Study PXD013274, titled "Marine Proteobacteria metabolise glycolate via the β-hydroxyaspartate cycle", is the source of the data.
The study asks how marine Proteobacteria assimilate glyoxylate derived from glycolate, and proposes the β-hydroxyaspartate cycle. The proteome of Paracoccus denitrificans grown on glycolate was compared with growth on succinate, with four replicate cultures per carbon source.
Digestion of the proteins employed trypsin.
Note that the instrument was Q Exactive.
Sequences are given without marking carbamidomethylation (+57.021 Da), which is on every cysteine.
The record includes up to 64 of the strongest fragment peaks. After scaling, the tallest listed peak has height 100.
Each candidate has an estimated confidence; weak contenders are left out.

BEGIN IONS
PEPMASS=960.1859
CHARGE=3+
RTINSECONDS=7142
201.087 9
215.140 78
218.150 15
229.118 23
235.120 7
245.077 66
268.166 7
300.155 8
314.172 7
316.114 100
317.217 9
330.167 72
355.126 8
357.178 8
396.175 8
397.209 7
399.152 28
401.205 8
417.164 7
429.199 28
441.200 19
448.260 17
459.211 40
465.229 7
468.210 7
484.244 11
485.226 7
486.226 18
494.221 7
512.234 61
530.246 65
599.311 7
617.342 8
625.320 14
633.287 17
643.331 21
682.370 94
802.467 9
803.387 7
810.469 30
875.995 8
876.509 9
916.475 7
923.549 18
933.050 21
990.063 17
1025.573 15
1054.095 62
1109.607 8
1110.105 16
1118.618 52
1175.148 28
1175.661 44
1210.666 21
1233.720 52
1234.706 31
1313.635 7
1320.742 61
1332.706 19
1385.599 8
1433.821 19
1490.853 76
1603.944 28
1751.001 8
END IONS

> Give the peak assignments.
201.087 -> int(EA); 215.140 -> b2; 218.150 -> y2; 229.118 -> int(LD); 235.120 -> int(PH); 245.077 -> int(DE); 300.155 -> int(IEG); 314.172 -> int(EAI); 316.114 -> int(DEA); 317.217 -> y3; 330.167 -> b3; 357.178 -> int(GADL); 429.199 -> int(LDEA); 441.200 -> b4-H2O; 448.260 -> y4; 459.211 -> b4; 465.229 -> int(PHMV); 512.234 -> b5-H2O; 530.246 -> b5; 625.320 -> b6-H2O; 643.331 -> b6; 682.370 -> y6; 802.467 -> y16^2+; 810.469 -> y7; 875.995 -> y17^2+; 923.549 -> y8; 990.063 -> y19^2+; 1025.573 -> y20^2+; 1054.095 -> y21^2+; 1109.607 -> y22-H2O^2+; 1110.105 -> y22-NH3^2+; 1118.618 -> y22^2+; 1175.148 -> y23^2+; 1210.666 -> y24^2+; 1233.720 -> y12; 1320.742 -> y13; 1332.706 -> y26^2+; 1433.821 -> y14; 1490.853 -> y15; 1603.944 -> y16; 1751.001 -> y17

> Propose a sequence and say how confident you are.
TLDEAIEGADLFLGLSGPGVLKPHMVAK (99%)

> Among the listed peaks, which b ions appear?
b2, b3, b4, b5 and b6.

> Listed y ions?
y2, y3, y4, y6, y7, y8, y12, y13, y14, y15, y16, y17, y19, y20, y21, y22, y23, y24 and y26.